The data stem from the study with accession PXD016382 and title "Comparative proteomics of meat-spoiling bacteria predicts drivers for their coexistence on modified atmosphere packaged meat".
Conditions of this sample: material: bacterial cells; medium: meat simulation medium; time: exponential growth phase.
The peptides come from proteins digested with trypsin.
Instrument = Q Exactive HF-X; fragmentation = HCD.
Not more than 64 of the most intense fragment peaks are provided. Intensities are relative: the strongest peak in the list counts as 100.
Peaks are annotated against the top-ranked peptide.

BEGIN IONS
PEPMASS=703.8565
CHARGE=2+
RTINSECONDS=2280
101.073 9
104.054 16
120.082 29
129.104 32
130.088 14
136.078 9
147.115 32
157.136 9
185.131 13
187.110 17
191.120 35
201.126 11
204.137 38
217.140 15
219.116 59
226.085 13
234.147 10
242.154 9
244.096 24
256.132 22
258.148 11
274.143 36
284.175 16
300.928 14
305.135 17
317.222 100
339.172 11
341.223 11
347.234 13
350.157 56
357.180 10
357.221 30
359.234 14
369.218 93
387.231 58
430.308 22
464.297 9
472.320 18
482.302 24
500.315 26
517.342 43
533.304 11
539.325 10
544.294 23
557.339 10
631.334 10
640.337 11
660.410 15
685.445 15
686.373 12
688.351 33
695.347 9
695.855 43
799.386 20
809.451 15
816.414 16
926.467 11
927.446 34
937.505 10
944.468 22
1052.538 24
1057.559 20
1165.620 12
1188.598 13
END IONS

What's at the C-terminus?
K = lysine.

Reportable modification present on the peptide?
No, none to report.

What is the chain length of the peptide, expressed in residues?
12 amino acid residues.

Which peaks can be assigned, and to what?
219.12 = b2, 350.16 = b3, 191.12 = a2, 927.45 = y8-NH3, 688.35 = y6, 129.10 = y1-H2O, 147.12 = y1, 120.08 = imm F, 544.29 = y4, 944.47 = y8, 1057.56 = y9, 799.39 = y7-NH3, 816.41 = y7, 104.05 = imm M, 284.18 = y2, 130.09 = y1-NH3, 1188.60 = y10, 926.47 = y8-H2O, 631.33 = y5, 136.08 = imm Y, 101.07 = imm Q, 695.35 = prec-NH3^2

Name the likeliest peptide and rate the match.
{"AFMIQQGSPYHK": "99%"}

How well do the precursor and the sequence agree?
That is an error of +12.2 ppm, since the calculated m/z is 703.8479.

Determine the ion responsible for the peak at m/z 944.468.
The ion y8 gives the peak at m/z 944.468; it corresponds to the last 8 residues (QQGSPYHK), charge 1+.

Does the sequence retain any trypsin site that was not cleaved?
Missed cleavages: none.